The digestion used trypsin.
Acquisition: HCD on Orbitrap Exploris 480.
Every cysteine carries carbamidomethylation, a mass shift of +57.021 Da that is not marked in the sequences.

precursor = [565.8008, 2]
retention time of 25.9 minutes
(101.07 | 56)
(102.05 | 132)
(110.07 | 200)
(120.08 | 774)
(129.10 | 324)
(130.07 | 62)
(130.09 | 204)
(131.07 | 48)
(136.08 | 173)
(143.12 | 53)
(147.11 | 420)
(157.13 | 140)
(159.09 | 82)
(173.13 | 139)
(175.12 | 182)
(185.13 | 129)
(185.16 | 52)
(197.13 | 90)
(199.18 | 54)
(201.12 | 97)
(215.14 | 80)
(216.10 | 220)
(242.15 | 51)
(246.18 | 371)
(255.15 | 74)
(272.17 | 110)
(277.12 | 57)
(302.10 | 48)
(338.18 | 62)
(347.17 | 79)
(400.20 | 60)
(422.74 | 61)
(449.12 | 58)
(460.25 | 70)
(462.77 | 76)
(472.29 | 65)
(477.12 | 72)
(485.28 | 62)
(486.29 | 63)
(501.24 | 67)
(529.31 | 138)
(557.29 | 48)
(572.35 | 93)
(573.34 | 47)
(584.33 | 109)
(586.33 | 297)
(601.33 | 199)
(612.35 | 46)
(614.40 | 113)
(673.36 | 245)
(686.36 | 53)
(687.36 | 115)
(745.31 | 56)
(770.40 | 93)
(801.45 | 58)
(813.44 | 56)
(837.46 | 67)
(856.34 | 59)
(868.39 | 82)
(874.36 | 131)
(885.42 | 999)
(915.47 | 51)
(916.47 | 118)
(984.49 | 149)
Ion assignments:
y1	147.11
y2	246.18
b5	584.33
b7	770.40
b8	885.42
b9	984.49
y1-18	129.10
y1-17	130.09
b8-17	868.39
precursor-17(2+)	557.29
int(GED)	302.10
Imm-E	102.05
Imm-W	159.09
Peptide matches: {"RAGWLGEDVK": 0.90}
Modified residues: none
Elemental formula: C50H79N15O15
Error: -0.8 ppm
Intensity explained: 35%
Cleavages seen: 4 of 9
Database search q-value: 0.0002
Protein: Arginine--tRNA ligase (argS, A0AA37BZF1)
Neutral mass: 1129.587 Da
Residues whose order the peaks leave open: R1-L5, G6-E7